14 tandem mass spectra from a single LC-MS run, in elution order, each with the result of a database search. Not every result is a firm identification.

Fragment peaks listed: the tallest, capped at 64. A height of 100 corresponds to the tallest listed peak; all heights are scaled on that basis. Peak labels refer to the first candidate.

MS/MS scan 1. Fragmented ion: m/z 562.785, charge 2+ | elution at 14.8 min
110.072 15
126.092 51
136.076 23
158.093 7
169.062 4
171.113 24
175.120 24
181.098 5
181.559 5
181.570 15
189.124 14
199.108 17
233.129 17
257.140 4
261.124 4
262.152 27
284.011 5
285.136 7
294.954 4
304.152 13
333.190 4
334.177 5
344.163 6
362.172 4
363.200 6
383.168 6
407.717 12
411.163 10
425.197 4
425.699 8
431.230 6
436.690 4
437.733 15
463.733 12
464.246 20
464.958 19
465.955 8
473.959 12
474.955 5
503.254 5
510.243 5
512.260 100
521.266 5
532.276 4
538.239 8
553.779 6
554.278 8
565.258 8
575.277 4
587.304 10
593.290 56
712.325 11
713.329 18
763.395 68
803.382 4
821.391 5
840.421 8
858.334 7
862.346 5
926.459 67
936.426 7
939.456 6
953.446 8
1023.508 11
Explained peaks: 175.120 is y1 +R | 363.200 is y3 +ST | 464.246 is y4 +T | 593.290 is y5 +E | 763.395 is y6 +K[+42.0106] | 926.459 is y7 +Y | 463.733 is y7^2+ | 1023.508 is y8 +P | 512.260 is y8^2+ | 199.108 is b2 +TP | 362.172 is b3 +Y | 532.276 is b4 +K[+42.0106] | 158.093 is y1-NH3 | 575.277 is y5-H2O | 503.254 is y8-H2O^2+ | 181.098 is b2-H2O | 344.163 is b3-H2O | 171.113 is a2 | 334.177 is a3 | 553.779 is p-H2O^2+ | 233.129 is int PY-CO | 261.124 is int PY | 431.230 is int PYK[+42.0106] | 126.092 is immonium K(ac)-NH3 | 136.076 is immonium Y | 554.278 is p-H2O^2+ iso1
Likeliest peptide: TPYK[+42.0106]ETSTR
Confidence: 99%
Calculated mass: 1123.5510 Da
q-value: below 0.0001
Order not fixed by the main ion series: S7-T8

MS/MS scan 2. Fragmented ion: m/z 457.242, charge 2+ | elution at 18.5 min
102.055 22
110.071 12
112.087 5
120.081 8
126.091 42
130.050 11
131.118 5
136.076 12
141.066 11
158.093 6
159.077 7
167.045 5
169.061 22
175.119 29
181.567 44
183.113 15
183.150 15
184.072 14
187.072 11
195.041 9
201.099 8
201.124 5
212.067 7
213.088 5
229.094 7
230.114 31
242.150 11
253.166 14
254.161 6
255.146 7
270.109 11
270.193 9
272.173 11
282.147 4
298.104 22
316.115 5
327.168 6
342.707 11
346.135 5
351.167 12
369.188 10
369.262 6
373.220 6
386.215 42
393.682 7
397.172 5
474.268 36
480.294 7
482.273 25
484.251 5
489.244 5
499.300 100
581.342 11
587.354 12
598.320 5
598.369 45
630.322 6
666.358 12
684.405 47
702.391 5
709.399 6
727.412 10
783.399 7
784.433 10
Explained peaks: 230.114 is y2 +PN | 386.215 is y3 +R | 499.300 is y4 +L | 598.369 is y5 +V | 727.412 is y6 +E | 784.433 is y7 +G | 187.072 is b2 +EG | 316.115 is b3 +E | 213.088 is y2-NH3 | 369.188 is y3-NH3 | 482.273 is y4-NH3 | 581.342 is y5-NH3 | 709.399 is y6-H2O | 169.061 is b2-H2O | 298.104 is b3-H2O | 397.172 is b4-H2O | 666.358 is b6-H2O | 102.055 is a1 | 159.077 is a2 | 254.161 is int RP | 270.193 is int LR | 369.262 is int VLR | 112.087 is immonium R-NH3
Likeliest peptide: EGEVLRPN
Confidence: 99%
Calculated mass: 912.4665 Da
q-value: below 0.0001
Order not fixed by the main ion series: P7-N8
Looks chimeric with: NNPITTPR (2+, m/z 456.75): 175.119 is y1 | 229.094 is b2 | 272.173 is y2 | 373.220 is y3 | 474.268 is y4 | 587.354 is y5 | 684.405 is y6

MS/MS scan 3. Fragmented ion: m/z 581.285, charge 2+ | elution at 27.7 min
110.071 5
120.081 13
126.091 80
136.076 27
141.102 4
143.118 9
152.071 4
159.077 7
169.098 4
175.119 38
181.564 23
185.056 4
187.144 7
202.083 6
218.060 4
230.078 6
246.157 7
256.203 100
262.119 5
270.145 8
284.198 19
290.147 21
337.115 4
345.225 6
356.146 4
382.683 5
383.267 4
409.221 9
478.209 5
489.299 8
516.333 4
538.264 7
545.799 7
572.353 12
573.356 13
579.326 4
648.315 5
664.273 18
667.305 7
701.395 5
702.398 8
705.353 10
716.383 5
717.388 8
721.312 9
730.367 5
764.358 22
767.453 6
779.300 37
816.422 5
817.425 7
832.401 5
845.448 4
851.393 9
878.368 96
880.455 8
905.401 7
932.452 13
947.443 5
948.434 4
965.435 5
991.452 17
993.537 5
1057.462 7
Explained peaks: 175.119 is y1 +R | 290.147 is y2 +D | 664.273 is y5 +C[+57.0215]VD | 779.300 is y6 +D | 878.368 is y7 +V | 991.452 is y8 +I | 284.198 is b2 +K[+42.0106]I | 383.267 is b3 +V | 143.118 is a1 | 256.203 is a2 | 126.091 is immonium K(ac)-NH3
Likeliest peptide: K[+42.0106]IVDC[+57.0215]VDDR
Confidence: 99%
Calculated mass: 1160.5496 Da
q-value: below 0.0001
Order not fixed by the main ion series: C5-D7
Looks chimeric with: NDDDEGGLGIR (2+, m/z 580.77): 230.078 is b2 | 345.225 is y3 | 572.353 is y6 | 701.395 is y7 | 816.422 is y8

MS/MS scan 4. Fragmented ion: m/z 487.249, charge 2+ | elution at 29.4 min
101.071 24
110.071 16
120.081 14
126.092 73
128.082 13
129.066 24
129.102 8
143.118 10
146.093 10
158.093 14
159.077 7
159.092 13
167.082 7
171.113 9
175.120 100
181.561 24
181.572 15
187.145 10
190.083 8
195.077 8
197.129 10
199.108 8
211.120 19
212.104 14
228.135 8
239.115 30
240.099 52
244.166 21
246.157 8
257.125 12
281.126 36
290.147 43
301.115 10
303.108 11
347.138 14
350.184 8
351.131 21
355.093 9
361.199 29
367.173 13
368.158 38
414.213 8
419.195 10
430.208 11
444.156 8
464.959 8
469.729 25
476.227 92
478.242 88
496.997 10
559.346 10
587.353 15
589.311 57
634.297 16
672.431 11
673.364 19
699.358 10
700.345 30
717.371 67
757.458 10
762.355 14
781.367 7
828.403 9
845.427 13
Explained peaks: 175.120 is y1 +R | 290.147 is y2 +D | 476.227 is y3 +W | 589.311 is y4 +L | 717.371 is y5 +Q | 845.427 is y6 +Q | 257.125 is b2 +QQ | 158.093 is y1-NH3 | 699.358 is y5-H2O | 700.345 is y5-NH3 | 350.184 is y5-H2O^2+ | 828.403 is y6-NH3 | 414.213 is y6-H2O^2+ | 239.115 is b2-H2O | 240.099 is b2-NH3 | 367.173 is b3-H2O | 368.158 is b3-NH3 | 781.367 is b6-H2O | 101.071 is a1 | 478.242 is p-H2O^2+ | 159.092 is immonium W
Likeliest peptide: QQQLWDR
Confidence: 99%
Calculated mass: 972.4777 Da
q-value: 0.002
Order not fixed by the main ion series: none

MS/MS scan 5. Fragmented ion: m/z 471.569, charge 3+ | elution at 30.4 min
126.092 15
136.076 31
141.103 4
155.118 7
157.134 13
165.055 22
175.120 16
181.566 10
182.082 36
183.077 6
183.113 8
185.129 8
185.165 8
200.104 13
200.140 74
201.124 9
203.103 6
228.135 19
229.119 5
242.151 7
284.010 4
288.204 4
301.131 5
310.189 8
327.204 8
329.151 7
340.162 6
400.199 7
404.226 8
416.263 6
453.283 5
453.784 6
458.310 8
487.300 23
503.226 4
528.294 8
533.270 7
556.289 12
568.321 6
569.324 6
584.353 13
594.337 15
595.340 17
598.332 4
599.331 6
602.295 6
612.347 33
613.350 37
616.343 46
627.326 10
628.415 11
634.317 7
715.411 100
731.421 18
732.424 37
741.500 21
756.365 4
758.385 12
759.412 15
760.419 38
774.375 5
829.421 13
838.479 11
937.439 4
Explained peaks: 175.120 is y1 +R | 404.226 is y3 +TQ | 533.270 is y4 +E | 634.317 is y5 +T | 327.204 is b3 +IVN | 774.375 is y7-H2O | 937.439 is y8-H2O | 185.165 is a2 | 136.076 is immonium Y
Likeliest peptide: IVNMYGTTETQR
Confidence: 90%
Calculated mass: 1411.6766 Da
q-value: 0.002
Order not fixed by the main ion series: I1-N3, M4-T7, T10-Q11

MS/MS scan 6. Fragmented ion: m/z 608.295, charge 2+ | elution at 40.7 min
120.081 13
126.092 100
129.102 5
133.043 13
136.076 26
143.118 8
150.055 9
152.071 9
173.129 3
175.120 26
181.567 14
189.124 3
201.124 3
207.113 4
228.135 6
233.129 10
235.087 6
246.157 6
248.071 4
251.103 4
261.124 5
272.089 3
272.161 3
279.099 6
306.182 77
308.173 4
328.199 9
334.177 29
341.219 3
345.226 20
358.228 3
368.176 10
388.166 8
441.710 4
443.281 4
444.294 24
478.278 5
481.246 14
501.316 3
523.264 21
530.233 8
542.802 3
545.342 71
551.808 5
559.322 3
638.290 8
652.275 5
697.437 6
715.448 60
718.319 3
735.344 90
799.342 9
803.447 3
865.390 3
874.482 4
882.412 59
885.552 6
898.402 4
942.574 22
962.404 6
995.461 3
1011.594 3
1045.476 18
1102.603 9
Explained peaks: 175.120 is y1 +R | 523.264 is y4 +YQG | 638.290 is y5 +D | 735.344 is y6 +P | 368.176 is y6^2+ | 882.412 is y7 +F | 441.710 is y7^2+ | 1045.476 is y8 +Y | 334.177 is b2 +K[+42.0106]Y | 481.246 is b3 +F | 718.319 is y6-NH3 | 865.390 is y7-NH3 | 143.118 is a1 | 306.182 is a2 | 251.103 is int DY-CO | 279.099 is int DY | 120.081 is immonium F | 126.092 is immonium K(ac)-NH3 | 136.076 is immonium Y
Likeliest peptide: K[+42.0106]YFPDYQGR
Confidence: 99%
Calculated mass: 1214.5720 Da
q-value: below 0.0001
Order not fixed by the main ion series: Y6-G8

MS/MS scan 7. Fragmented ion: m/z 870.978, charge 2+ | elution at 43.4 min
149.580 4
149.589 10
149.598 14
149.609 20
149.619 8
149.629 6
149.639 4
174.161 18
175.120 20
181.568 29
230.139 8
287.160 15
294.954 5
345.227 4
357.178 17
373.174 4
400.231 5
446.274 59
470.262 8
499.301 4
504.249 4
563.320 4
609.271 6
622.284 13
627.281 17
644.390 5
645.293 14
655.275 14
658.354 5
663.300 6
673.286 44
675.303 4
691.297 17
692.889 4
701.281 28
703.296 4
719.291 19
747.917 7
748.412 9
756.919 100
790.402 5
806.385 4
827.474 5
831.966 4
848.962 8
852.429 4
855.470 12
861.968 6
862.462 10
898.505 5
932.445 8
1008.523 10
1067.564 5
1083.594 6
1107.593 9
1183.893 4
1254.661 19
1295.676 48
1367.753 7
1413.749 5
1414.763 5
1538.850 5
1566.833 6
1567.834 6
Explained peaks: 175.120 is y1 +R | 345.227 is y2 +K[+42.0106] | 446.274 is y3 +T | 658.354 is y5 +PD | 692.889 is y11^2+ | 756.919 is y12^2+ +Q | 357.178 is b3 +LDQ | 470.262 is b4 +I | 1083.594 is b9 | 1295.676 is b11 +PD | 1566.833 is b13 +TK[+42.0106] | 852.429 is y7-NH3 | 1008.523 is y8-NH3 | 1107.593 is y9-NH3 | 1254.661 is y10-NH3 | 1367.753 is y11-NH3 | 747.917 is y12-H2O^2+ | 748.412 is y12-NH3^2+ | 855.470 is b7-NH3 | 861.968 is p-H2O^2+ | 862.462 is p-NH3^2+ | 504.249 is int DQIF | 1567.834 is b13 iso1
Likeliest peptide: LDQIFVRPNPDTK[+42.0106]R
Confidence: 99%
Calculated mass: 1739.9319 Da
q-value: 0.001
Order not fixed by the main ion series: L1-D2, F5-N9, P10-D11

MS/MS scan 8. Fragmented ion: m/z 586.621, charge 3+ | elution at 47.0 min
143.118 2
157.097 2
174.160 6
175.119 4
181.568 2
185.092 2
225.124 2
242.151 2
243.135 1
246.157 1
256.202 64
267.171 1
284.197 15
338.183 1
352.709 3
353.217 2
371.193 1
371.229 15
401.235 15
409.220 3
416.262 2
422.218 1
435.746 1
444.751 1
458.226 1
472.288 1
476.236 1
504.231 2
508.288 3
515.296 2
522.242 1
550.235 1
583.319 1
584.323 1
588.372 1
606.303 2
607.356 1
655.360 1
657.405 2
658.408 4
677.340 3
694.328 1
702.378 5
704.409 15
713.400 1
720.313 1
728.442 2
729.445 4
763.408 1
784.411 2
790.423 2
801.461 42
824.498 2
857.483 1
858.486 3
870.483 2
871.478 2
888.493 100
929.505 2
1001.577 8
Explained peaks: 175.119 is y1 +R | 606.303 is y4 +TK[+42.0106]C[+57.0215] | 677.340 is y5 +A | 790.423 is y6 +L | 720.313 is b6 | 143.118 is immonium K(ac)
Likeliest peptide: FRPGM[+15.9949]DFTLATK[+42.0106]C[+57.0215]R
Confidence: 90%
Calculated mass: 1756.8389 Da
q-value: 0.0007
Order not fixed by the main ion series: F1-D6, F7-T8, T11-C13

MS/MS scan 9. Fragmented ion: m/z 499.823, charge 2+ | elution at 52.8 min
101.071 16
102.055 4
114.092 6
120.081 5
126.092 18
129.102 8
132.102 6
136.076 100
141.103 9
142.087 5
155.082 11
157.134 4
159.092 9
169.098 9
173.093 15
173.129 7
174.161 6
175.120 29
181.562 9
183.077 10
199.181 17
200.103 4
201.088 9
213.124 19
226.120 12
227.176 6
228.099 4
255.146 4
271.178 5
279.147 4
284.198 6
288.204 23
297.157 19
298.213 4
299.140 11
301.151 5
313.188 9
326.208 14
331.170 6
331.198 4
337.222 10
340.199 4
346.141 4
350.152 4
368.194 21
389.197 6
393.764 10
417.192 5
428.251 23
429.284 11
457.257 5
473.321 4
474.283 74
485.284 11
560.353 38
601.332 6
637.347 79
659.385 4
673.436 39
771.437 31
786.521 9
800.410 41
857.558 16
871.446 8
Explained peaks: 175.120 is y1 +R | 473.321 is y3 +KK[+42.0106] | 560.353 is y4 +S | 673.436 is y5 +I | 337.222 is y5^2+ | 786.521 is y6 +L | 393.764 is y6^2+ | 857.558 is y7 +A | 429.284 is y7^2+ | 142.087 is b1 +[+42.0106]-V | 213.124 is b2 +A | 326.208 is b3 +L | 114.092 is a1 | 298.213 is a3 | 126.092 is immonium K(ac)-NH3
Likeliest peptide: [+42.0106]-VALISKK[+42.0106]R
Confidence: 50%
Not ruled out: [+42.0106]-VALISK[+42.0106]KR - 45%
Looks chimeric with: EAYYWLR (2+, m/z 500.75): 201.088 is b2 | 288.204 is y2 | 474.283 is y3 | 637.347 is y4 | 800.410 is y5 | 871.446 is y6

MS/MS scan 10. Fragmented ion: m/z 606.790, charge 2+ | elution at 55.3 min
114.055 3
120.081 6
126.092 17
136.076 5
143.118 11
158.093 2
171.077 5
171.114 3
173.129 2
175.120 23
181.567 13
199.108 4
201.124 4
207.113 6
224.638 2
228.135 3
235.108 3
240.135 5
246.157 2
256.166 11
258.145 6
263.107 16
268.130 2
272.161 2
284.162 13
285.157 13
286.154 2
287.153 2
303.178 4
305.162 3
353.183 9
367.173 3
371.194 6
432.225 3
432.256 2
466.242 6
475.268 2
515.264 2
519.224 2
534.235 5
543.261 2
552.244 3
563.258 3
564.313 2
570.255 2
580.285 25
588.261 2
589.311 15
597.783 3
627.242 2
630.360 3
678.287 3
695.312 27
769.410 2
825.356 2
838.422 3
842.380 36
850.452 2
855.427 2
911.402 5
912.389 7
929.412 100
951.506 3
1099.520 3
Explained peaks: 175.120 is y1 +R | 303.178 is y2 +Q | 466.242 is y3 +Y | 580.285 is y4 +N | 695.312 is y5 +D | 842.380 is y6 +F | 929.412 is y7 +S | 1099.520 is y9 +GL | 114.055 is b1 +[+42.0106]-A | 171.077 is b2 +G | 284.162 is b3 +L | 371.194 is b4 +S | 158.093 is y1-NH3 | 286.154 is y2-NH3 | 563.258 is y4-NH3 | 678.287 is y5-NH3 | 825.356 is y6-NH3 | 911.402 is y7-H2O | 912.389 is y7-NH3 | 353.183 is b4-H2O | 256.166 is a3 | 597.783 is p-H2O^2+ | 143.118 is int GL-CO | 171.114 is int GL | 173.129 is int LS-CO | 201.124 is int LS | 207.113 is int SF-CO | 235.108 is int SF | 240.135 is int GLS-H2O | 258.145 is int GLS | 120.081 is immonium F | 136.076 is immonium Y
Likeliest peptide: [+42.0106]-AGLSFDNYQR
Confidence: 99%
Calculated mass: 1211.5571 Da
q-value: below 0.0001
Order not fixed by the main ion series: none

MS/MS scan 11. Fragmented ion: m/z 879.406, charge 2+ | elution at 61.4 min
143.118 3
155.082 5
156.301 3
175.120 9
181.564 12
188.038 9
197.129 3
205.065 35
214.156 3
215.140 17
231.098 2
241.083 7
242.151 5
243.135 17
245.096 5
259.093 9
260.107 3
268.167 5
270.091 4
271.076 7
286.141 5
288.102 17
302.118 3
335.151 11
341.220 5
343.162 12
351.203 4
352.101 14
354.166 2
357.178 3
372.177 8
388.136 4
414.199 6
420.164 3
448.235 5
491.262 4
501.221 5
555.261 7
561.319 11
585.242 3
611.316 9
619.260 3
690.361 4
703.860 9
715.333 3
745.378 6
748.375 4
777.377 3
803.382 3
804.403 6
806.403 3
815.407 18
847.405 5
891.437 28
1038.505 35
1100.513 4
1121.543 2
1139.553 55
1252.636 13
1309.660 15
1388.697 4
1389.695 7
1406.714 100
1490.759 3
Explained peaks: 175.120 is y1 +R | 335.151 is y2 +C[+57.0215] | 448.235 is y3 +I | 561.319 is y4 +L | 690.361 is y5 +E | 804.403 is y6 +N | 891.437 is y7 +S | 1038.505 is y8 +F | 1139.553 is y9 +T | 1252.636 is y10 +L | 1309.660 is y11 +G | 1406.714 is y12 +P | 703.860 is y12^2+ | 777.377 is y13^2+ +M[+15.9949] | 205.065 is b2 +GM[+15.9949] | 352.101 is b3 +M[+15.9949] | 619.260 is b6 +PGL | 1121.543 is y9-H2O | 1388.697 is y12-H2O | 1389.695 is y12-NH3 | 745.378 is y13-CH4SO^2+ | 288.102 is b3-CH4SO | 555.261 is b6-CH4SO | 803.382 is b8-CH4SO | 847.405 is p-CH4SO^2+ | 155.082 is int PG | 197.129 is int LT-H2O | 215.140 is int LT | 243.135 is int EL | 245.096 is int M[+15.9949]P | 268.167 is int PGL | 302.118 is int M[+15.9949]PG | 357.178 is int NEL
Likeliest peptide: GM[+15.9949]M[+15.9949]PGLTFSNELIC[+57.0215]R
Confidence: 99%
Calculated mass: 1756.7946 Da
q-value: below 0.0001
Order not fixed by the main ion series: G1-M2

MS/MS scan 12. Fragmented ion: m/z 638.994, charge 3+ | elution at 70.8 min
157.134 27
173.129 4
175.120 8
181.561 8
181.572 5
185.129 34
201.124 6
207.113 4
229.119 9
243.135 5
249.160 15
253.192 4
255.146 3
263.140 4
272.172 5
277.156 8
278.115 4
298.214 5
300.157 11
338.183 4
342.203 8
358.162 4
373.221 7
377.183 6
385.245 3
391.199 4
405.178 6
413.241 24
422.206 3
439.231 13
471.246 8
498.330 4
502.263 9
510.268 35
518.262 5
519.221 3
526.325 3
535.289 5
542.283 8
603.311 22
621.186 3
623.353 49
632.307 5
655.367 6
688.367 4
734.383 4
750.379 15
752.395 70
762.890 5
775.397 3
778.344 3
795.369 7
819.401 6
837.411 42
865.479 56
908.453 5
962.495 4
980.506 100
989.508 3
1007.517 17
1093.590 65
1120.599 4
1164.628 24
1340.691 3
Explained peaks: 175.120 is y1 +R | 272.172 is y2 +P | 373.221 is y3 +T | 502.263 is y4 +E | 603.311 is y5 +T | 750.379 is y6 +F | 837.411 is y7 +S | 1007.517 is y8 +K[+42.0106] | 1120.599 is y9 +I | 1340.691 is y11 +GY | 762.890 is y13^2+ +PS | 277.156 is b2 +LY | 391.199 is b3 +N | 632.307 is b6 +PSG | 795.369 is b7 +Y | 908.453 is b8 +I | 255.146 is y2-NH3 | 819.401 is y7-H2O | 989.508 is y8-H2O | 778.344 is b7-NH3 | 249.160 is a2 | 405.178 is int PSGY | 518.262 is int PSGYI | 688.367 is int PSGYIK[+42.0106]
Likeliest peptide: LYNPSGYIK[+42.0106]SFTETPR
Confidence: 99%
Calculated mass: 1913.9523 Da
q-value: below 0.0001
Order not fixed by the main ion series: L1-Y2, P4-S5
Looks chimeric with: LALDLEIATYR (2+, m/z 639.36): 185.129 is b2 | 298.214 is b3 | 338.183 is y2 | 413.241 is b4 | 439.231 is y3 | 510.268 is y4 | 526.325 is b5 | 623.353 is y5 | 655.367 is b6 | 752.395 is y6 | 865.479 is y7 | 980.506 is y8 | 1093.590 is y9 | 1164.628 is y10

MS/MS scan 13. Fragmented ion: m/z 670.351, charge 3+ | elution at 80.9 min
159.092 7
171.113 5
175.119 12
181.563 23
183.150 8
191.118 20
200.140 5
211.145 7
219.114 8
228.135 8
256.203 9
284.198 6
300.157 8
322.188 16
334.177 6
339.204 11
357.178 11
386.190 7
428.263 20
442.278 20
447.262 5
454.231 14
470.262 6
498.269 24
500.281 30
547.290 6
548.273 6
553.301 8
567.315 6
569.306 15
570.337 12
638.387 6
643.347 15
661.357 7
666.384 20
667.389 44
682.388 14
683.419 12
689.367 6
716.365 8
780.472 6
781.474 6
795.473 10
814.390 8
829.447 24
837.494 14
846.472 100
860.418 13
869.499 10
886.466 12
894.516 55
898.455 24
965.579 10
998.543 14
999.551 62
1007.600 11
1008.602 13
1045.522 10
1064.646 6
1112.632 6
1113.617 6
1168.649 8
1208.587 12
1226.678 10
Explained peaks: 175.119 is y1 +R | 322.188 is y2 +F | 898.455 is y7 | 1045.522 is y8 +F | 1208.587 is y9 +Y | 219.114 is b2 +AF | 547.290 is b9-H2O^2+ | 191.118 is a2
Likeliest peptide: AFLGEK[+42.0106]LYFPHNLDFR
Confidence: 90%
Calculated mass: 2008.0207 Da
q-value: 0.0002
Order not fixed by the main ion series: A1-F2, L3-L7, P10-D14

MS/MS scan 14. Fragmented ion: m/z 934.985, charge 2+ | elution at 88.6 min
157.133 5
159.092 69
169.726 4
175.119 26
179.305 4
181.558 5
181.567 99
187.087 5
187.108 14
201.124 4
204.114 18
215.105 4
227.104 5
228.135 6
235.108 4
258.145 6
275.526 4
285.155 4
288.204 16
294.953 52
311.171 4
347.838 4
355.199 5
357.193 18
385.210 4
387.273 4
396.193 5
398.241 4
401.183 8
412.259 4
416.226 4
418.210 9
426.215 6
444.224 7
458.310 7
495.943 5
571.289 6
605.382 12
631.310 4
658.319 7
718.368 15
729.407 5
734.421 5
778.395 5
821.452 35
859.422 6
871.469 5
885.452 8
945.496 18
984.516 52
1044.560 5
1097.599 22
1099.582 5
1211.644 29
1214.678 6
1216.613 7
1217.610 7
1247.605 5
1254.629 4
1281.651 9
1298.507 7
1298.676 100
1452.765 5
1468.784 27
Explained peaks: 175.119 is y1 +R | 288.204 is y2 +I | 387.273 is y3 +V | 458.310 is y4 +A | 605.382 is y5 +F | 734.421 is y6 +E | 821.452 is y7 +S | 984.516 is y8 +Y | 1097.599 is y9 +L | 1211.644 is y10 +N | 1298.676 is y11 +S | 1468.784 is y12 +K[+42.0106] | 215.105 is b2 +DV | 401.183 is b3 +W | 571.289 is b4 +K[+42.0106] | 658.319 is b5 +S | 885.452 is b7 +NL | 1281.651 is y11-NH3 | 187.108 is a2 | 228.135 is int NL | 258.145 is int K[+42.0106]S | 357.193 is int WK[+42.0106] | 426.215 is int WK[+42.0106]S-H2O | 444.224 is int WK[+42.0106]S | 159.092 is immonium W
Likeliest peptide: DVWK[+42.0106]SNLYSEFAVIR
Confidence: 99%
Calculated mass: 1867.9468 Da
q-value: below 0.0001
Order not fixed by the main ion series: D1-V2

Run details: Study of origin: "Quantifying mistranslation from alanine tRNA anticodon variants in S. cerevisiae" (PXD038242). Organism of origin: Saccharomyces cerevisiae. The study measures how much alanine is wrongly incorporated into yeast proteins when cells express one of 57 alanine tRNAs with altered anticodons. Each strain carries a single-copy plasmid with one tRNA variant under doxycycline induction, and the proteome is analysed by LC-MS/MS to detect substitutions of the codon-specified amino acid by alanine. Bead-beating lysis, reduction/alkylation, LysC digestion (or Sulfo-NHS acetylation plus trypsin for Lys variants), C18 stage-tip desalting; C18 nanoLC 95-min gradient, Orbitrap Eclipse data-dependent HCD MS/MS. Sample conditions: material: cells; medium: medium lacking leucine and uracil. The digesting enzyme was trypsin. For these measurements the instrument was Orbitrap Eclipse and fragmentation was done by HCD.